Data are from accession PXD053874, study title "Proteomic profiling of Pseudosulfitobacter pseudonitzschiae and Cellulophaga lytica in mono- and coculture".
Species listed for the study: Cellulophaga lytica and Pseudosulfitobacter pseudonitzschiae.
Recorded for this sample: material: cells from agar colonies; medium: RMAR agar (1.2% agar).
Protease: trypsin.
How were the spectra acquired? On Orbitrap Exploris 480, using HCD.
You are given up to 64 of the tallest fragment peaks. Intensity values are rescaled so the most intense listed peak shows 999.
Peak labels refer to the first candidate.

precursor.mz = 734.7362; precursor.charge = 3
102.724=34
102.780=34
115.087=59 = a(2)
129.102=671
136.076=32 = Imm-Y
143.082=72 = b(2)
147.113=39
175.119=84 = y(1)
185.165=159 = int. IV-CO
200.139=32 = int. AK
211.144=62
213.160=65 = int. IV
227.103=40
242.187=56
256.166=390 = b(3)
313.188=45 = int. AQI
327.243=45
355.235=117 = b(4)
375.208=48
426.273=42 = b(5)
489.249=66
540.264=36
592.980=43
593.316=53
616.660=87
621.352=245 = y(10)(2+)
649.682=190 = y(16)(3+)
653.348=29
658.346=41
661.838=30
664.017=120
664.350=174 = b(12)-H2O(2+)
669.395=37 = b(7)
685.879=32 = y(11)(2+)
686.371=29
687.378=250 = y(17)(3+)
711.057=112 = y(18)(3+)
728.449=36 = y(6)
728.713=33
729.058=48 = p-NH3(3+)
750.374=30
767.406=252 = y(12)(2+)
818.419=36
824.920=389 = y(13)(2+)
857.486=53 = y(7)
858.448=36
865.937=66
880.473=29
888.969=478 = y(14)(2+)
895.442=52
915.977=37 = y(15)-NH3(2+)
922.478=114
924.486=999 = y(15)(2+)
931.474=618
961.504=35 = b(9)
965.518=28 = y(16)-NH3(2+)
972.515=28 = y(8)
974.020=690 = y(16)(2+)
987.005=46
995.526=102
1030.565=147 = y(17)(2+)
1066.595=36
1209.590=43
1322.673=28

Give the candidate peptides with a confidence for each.
AAIVAKDYELRDEQAQIIR
Match confidence: 99%
Alternatives: nothing close